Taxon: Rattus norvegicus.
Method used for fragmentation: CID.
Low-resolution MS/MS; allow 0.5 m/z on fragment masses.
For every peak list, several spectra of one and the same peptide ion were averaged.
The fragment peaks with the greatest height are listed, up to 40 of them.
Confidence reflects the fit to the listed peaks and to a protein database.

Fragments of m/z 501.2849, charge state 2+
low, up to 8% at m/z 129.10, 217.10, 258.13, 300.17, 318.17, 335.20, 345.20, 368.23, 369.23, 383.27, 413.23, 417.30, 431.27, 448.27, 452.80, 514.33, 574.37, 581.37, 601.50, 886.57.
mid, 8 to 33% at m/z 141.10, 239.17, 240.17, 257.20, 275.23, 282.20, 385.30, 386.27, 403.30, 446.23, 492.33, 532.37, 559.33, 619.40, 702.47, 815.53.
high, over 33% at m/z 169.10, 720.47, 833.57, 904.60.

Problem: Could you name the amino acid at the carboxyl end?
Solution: That is lysine (K).

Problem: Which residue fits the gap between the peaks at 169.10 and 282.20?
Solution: The two peaks differ by 113.10; this matches leucine or isoleucine (L/I), residue mass 113.08.

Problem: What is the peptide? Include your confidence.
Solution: PALTSEQKK - near certain

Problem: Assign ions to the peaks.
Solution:
* 129.10 = y1-18
* 141.10 = a2
* 169.10 = b2
* 257.20 = y2-18
* 275.23 = y2
* 282.20 = b3
* 383.27 = b4
* 385.30 = y3-18
* 386.27 = y3-17
* 403.30 = y3
* 417.30 = y7^2
* 452.80 = y8^2
* 492.33 = precursor-18^2
* 514.33 = y4-18
* 532.37 = y4
* 581.37 = b6-18
* 601.50 = y5-18
* 619.40 = y5
* 702.47 = y6-18
* 720.47 = y6
* 815.53 = y7-18
* 833.57 = y7
* 886.57 = y8-18
* 904.60 = y8

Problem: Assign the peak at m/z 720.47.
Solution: Identity of m/z 720.47: y6 - the last 6 residues (TSEQKK), charge 1+.